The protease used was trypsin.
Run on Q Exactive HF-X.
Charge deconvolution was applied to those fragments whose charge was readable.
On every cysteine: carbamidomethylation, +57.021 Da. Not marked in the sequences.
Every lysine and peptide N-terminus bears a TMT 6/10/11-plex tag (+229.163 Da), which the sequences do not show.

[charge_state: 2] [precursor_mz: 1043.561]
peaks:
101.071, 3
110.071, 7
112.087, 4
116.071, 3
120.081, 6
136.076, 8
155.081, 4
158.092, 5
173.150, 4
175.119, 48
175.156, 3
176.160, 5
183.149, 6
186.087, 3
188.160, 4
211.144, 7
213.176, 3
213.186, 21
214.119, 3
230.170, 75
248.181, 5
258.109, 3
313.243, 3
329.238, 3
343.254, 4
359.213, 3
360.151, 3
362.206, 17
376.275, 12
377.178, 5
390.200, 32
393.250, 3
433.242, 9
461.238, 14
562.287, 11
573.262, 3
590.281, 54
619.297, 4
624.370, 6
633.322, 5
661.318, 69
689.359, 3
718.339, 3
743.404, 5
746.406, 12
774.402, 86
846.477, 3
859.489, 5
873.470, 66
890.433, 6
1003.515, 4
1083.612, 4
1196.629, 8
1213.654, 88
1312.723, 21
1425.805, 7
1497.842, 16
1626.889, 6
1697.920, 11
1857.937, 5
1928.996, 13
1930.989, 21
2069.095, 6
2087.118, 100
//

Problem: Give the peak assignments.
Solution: y1 +R = 175.119, y3 +SD = 377.178, y6 +VNV = 689.359, y8 +SN = 890.433, y9 +L = 1003.515, y11 +PL = 1213.654, y12 +V = 1312.723, y13 +L = 1425.805, b1 +C = 390.200, b2 +A = 461.238, b3 +E = 590.281, b4 +A = 661.318, b5 +L = 774.402, b6 +V = 873.470, b8 +PL = 1083.612, y1-17 = 158.092, y3-17 = 360.151, y5-17 = 573.262, y11-17 = 1196.629, a1 = 362.206, a2 = 433.242, a3 = 562.287, a4 = 633.322, a5 = 746.406, internal PL-28 = 183.149, internal PL = 211.144, internal NV = 214.119, internal PLLSNV = 624.370, immonium R-17 = 112.087, cleaved tag = 230.170

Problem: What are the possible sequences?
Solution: CAEALVPLLSNVNVSDR
How sure: 99%

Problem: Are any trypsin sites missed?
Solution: No site was missed.

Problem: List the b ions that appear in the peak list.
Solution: b1, b2, b3, b4, b5, b6 and b8.

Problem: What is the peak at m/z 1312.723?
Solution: m/z 1312.723 = y12; the last 12 residues (VPLLSNVNVSDR), charge 1+.

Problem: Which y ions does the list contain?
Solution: y1, y3, y6, y8, y9, y11, y12 and y13.